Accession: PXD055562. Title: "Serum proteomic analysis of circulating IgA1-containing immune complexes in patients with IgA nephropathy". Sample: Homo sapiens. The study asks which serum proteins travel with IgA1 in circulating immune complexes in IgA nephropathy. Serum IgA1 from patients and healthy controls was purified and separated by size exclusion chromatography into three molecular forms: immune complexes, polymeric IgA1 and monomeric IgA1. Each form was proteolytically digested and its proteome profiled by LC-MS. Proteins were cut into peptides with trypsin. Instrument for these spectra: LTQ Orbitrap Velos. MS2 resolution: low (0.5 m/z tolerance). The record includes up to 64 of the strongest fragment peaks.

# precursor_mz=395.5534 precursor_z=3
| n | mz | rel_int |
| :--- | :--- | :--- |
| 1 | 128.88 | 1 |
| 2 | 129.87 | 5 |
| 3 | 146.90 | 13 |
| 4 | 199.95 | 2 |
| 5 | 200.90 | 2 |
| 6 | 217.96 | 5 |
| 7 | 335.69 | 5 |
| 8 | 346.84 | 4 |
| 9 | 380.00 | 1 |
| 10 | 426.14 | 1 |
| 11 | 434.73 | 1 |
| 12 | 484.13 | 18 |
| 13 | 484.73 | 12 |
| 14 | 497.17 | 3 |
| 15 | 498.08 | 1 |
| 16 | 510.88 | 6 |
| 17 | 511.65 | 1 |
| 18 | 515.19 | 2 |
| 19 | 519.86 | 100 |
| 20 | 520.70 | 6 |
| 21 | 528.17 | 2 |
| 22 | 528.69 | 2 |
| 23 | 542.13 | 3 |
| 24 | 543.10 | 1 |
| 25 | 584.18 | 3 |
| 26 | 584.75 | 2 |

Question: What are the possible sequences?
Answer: AHVSFKPTVAQ (prob. 99%)

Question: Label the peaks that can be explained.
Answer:
mz,ion
129.87,y1-NH3
146.90,y1
217.96,y2
335.69,b6^2+
484.13,b9^2+
497.17,y5-H2O
515.19,y5
519.86,b10^2+
542.13,b5
543.10,b5 isotope

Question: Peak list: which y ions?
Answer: y1, y2 and y5.

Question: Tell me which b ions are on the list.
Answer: b5, b6, b9 and b10.

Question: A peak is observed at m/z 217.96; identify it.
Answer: Peak at m/z 217.96, assigned y2: the last 2 residues (AQ), charge 1+.

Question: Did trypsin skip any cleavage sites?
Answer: There are none.